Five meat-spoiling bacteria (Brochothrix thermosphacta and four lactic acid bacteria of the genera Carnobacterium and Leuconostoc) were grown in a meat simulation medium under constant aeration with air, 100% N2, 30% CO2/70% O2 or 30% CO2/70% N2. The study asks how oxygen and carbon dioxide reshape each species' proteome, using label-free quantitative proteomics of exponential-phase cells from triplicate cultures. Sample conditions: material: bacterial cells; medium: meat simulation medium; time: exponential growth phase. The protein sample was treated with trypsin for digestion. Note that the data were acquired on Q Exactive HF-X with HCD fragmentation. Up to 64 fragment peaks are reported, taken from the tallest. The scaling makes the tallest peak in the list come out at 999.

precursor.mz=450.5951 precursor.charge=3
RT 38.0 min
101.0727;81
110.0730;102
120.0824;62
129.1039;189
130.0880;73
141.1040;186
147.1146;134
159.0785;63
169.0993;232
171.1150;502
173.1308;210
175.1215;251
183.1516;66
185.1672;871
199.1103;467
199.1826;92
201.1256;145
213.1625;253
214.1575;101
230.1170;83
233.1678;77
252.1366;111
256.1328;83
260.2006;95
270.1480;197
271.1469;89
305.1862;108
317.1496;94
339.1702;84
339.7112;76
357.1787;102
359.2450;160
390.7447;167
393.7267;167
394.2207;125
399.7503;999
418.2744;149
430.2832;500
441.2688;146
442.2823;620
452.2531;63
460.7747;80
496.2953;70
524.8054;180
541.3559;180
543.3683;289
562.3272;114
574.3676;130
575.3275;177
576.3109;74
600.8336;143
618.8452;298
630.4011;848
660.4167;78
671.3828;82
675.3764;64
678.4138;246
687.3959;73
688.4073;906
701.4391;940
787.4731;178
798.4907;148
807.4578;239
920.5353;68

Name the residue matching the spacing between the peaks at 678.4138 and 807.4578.
Subtraction gives 129.0440, which matches the residue mass of glutamate (E) (129.0426).

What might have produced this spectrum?
1. ISTGAIEHVPVAR | 99%

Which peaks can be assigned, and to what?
{"y1": 175.1215, "y4": 442.2823, "y5": 541.3559, "y6": 678.4138, "y6(2+)": 339.7112, "y7": 807.4578, "y8": 920.5353, "y8(2+)": 460.7747, "y9(2+)": 496.2953, "y10(2+)": 524.8054, "y11(2+)": 575.3275, "y12(2+)": 618.8452, "b2": 201.1256, "a2": 173.1308, "internal TGA": 230.1170, "internal STGA": 317.1496, "H immonium": 110.0730}
Probably mixed in: LVNGVLGTK, 2+, precursor 450.79. Ions: y1 147.1146, b2 213.1625, y3 305.1862, y4 418.2744, y6 574.3676, y7 688.4073, y8 787.4731